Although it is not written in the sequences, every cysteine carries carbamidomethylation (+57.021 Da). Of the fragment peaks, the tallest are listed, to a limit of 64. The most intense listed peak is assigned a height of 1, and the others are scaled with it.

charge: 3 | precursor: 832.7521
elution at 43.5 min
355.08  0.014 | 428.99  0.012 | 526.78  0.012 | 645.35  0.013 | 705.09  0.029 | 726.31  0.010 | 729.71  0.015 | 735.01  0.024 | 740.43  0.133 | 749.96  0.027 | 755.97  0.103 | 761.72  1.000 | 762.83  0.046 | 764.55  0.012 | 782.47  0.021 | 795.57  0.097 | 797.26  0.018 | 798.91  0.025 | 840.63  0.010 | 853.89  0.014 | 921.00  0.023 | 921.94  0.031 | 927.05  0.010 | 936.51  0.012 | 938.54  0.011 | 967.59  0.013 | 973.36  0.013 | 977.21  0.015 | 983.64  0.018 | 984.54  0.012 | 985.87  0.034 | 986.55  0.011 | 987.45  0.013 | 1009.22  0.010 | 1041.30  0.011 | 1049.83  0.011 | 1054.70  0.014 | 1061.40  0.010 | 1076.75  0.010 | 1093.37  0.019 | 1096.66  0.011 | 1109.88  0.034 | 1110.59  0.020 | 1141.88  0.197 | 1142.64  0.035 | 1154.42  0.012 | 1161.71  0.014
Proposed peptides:
1. LTPSQEAM(+15.99)VDKLAENAHNVWAR (0.99)
Modifications: oxidation on M8; Calculated mass: 2495.2227 Da; Precursor mass error: +4.7 ppm; Intensity explained: 58%; Cleavages seen: 5 of 21; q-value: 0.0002
Fragment matches: 705.09 is y12^2; 761.72 is y20^3; 782.47 is y6; 921.00 is y16^2; 985.87 is y17^2; 1141.88 is y20^2

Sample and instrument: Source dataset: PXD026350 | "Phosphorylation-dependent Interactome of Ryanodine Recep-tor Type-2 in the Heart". Species: Mus musculus. The sample: material: heart ventricle lysate. The proteins underwent trypsin digestion. MS2 spectra: CID, acquired on LTQ Orbitrap Discovery. Fragment masses are of low resolution, good to about 0.5 m/z.